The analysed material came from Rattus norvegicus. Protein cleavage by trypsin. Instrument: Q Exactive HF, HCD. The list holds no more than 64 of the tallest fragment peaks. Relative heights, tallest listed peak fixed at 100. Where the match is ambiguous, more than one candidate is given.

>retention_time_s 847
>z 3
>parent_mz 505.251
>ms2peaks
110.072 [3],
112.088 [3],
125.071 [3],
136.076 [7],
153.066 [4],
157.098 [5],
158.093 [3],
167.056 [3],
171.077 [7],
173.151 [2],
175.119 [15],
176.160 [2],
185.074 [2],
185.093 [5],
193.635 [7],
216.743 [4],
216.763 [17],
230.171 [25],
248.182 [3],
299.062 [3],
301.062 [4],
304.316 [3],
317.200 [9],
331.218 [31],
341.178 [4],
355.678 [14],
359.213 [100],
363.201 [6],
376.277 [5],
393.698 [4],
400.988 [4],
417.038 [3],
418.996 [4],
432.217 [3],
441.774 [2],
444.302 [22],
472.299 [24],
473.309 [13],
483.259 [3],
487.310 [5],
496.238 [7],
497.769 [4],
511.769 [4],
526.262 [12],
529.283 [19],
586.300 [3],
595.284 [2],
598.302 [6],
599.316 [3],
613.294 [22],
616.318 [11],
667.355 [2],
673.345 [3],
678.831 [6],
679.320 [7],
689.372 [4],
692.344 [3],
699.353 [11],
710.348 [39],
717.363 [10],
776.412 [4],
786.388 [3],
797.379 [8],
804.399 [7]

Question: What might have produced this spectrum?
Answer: [+229.1629]-SPDSTSPSYSTR
Probability: 0.99

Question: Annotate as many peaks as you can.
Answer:
- y6, 710.348
- cleaved tag, 230.171
- y5, 613.294
- b3, 529.283
- y1, 175.119
- y6++, 355.678
- y4, 526.262
- b5-H2O, 699.353
- b4, 616.318
- b5, 717.363
- b1, 317.200
- y7, 797.379
- b6, 804.399
- Y immonium, 136.076
- b4-H2O, 598.302
- y3, 363.201
- a5, 689.372
- b6-H2O, 786.388
- y6-H2O, 692.344
- y1-NH3, 158.093
- R-NH3 immonium, 112.088
- y5-H2O, 595.284

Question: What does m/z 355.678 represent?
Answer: The signal at m/z 355.678 is annotated y6++: the last 6 residues (PSYSTR), charge 2+.